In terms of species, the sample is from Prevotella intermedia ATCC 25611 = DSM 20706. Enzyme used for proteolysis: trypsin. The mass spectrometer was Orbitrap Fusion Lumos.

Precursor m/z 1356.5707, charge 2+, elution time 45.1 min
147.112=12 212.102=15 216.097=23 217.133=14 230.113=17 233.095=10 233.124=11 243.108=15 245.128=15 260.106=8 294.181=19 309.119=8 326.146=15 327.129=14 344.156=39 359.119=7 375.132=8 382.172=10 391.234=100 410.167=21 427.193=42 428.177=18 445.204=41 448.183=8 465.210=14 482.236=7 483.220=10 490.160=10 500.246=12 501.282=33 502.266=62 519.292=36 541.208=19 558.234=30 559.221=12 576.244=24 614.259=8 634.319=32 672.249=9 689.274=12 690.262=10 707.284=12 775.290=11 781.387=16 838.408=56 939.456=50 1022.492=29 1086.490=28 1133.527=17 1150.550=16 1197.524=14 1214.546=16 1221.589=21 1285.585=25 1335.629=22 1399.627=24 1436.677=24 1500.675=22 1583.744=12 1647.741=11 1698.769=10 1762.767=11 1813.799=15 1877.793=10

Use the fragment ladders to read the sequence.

Precursor m/z 1356.5707, charge 2+, neutral mass 2711.127 Da.

y series, C-terminal residue first, counted from water plus a proton (19.018):
y1 147.112: +128.094 = K
y2 294.181: +147.069 = F
y3 391.234: +97.053 = P
y4 519.292: +128.058 = Q
y5 634.319: +115.027 = D
y6 781.387: +147.068 = F
y7 838.408: +57.021 = G
y8 939.456: +101.048 = T
y9 1086.490: +147.034 = M(+15.99)
y10 1214.546: +128.056 = Q
y11 1285.585: +71.039 = A
y12 1399.627: +114.042 = N
y13 1500.675: +101.048 = T
y14 1647.741: +147.066 = F
y15 1762.767: +115.026 = D
y16 1877.793: +115.026 = D
Interval from the last y ion to the full peptide (MH+): 834.34 = residues left unassigned

b fragments, read from the N-terminus, starting with one proton (1.007):
b2 216.097: +215.090 = a mass that would fit N + T, or Q + S
b3 344.156: +128.059 = Q
b4 445.204: +101.048 = T
b5 576.244: +131.040 = M
b6 707.284: +131.040 = M

b 707.284 plus y 1877.793 differs from the neutral mass plus two protons by 128.06 = Q

Putting the steps together: (215.090 Da)QTMMQDDFTNAQM(ox)TGFDQPFK. This is not a full sequence.

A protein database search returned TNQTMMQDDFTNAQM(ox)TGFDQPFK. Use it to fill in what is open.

The gap of 215.090 is TN, calculated 215.091.
Peptide mass: 2711.130 Da (calculated).

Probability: 0.98
Peak annotations:
m/z 147.11: y1
m/z 294.18: y2
m/z 391.23: y3
m/z 519.29: y4
m/z 634.32: y5
m/z 781.39: y6
m/z 838.41: y7
m/z 939.46: y8
m/z 1086.49: y9
m/z 1214.55: y10
m/z 1285.59: y11
m/z 1399.63: y12
m/z 1500.68: y13
m/z 1647.74: y14
m/z 1762.77: y15
m/z 1877.79: y16
m/z 216.10: b2
m/z 344.16: b3
m/z 445.20: b4
m/z 576.24: b5
m/z 707.28: b6
m/z 501.28: y4-H2O
m/z 502.27: y4-NH3
m/z 1022.49: y9-CH4SO
m/z 1150.55: y10-CH4SO
m/z 1197.52: y10-NH3
m/z 1221.59: y11-CH4SO
m/z 1335.63: y12-CH4SO
m/z 1436.68: y13-CH4SO
m/z 1583.74: y14-CH4SO
m/z 1698.77: y15-CH4SO
m/z 1813.80: y16-CH4SO
m/z 326.15: b3-H2O
m/z 327.13: b3-NH3
m/z 427.19: b4-H2O
m/z 428.18: b4-NH3
m/z 558.23: b5-H2O
m/z 559.22: b5-NH3
m/z 689.27: b6-H2O
m/z 690.26: b6-NH3
m/z 212.10: internal-QT-H2O
m/z 217.13: internal-PF-CO
m/z 230.11: internal-QT
m/z 233.10: internal-TM
m/z 243.11: internal-NQ
m/z 245.13: internal-PF
m/z 260.11: internal-MQ
m/z 359.12: internal-QDD
m/z 375.13: internal-MQD
m/z 448.18: internal-AQM(ox)T
m/z 490.16: internal-MQDD